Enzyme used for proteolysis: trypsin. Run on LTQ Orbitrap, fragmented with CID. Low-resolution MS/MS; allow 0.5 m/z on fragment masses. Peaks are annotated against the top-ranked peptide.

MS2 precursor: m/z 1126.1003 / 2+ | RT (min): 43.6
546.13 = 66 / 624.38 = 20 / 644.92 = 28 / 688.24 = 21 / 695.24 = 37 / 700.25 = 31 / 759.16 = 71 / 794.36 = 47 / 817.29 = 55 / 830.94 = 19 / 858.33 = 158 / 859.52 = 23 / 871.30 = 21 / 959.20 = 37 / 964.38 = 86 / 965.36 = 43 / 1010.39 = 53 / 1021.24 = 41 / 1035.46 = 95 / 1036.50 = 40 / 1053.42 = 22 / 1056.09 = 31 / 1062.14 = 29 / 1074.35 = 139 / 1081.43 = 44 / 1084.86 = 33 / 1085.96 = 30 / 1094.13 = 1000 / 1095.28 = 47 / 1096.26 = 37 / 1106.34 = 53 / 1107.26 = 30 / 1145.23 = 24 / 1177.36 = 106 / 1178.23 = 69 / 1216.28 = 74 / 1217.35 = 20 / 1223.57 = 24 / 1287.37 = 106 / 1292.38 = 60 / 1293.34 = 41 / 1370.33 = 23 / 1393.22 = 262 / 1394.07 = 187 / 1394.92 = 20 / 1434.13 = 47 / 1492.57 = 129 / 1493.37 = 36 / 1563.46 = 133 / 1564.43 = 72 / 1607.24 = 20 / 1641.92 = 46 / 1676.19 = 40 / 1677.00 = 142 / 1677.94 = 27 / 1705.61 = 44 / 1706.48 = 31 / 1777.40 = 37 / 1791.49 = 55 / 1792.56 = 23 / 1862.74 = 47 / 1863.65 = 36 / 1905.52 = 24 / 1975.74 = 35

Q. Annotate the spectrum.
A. 546.13 is y5, 817.29 is y8 +TAV, 964.38 is y9 +F, 1035.46 is y10 +A, 1106.34 is y11 +A, 1177.36 is y12 +A, 1292.38 is y13 +D, 1393.22 is y14 +T, 1492.57 is y15 +V, 1563.46 is y16 +A, 1677.00 is y17 +L, 1862.74 is y19 +AD, 1975.74 is y20 +L, 688.24 is b6, 759.16 is b7 +A, 858.33 is b8 +V, 959.20 is b9 +T, 1074.35 is b10 +D, 1145.23 is b11 +A, 1216.28 is b12 +A, 1287.37 is b13 +A, 1705.61 is b17, 859.52 is b8 isotope, 965.36 is y9 isotope, 1036.50 is y10 isotope, 1107.26 is y11 isotope, 1178.23 is y12 isotope, 1217.35 is b12 isotope, 1293.34 is y13 isotope, 1394.07 is y14 isotope, 1564.43 is y16 isotope, 1677.94 is y17 isotope, 1706.48 is b17 isotope, 1863.65 is y19 isotope

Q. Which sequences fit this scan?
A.
  KM(+15.99)LADLAVTDAAAFTAVAEQAK	0.99

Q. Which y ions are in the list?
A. y5, y8, y9, y10, y11, y12, y13, y14, y15, y16, y17, y19 and y20.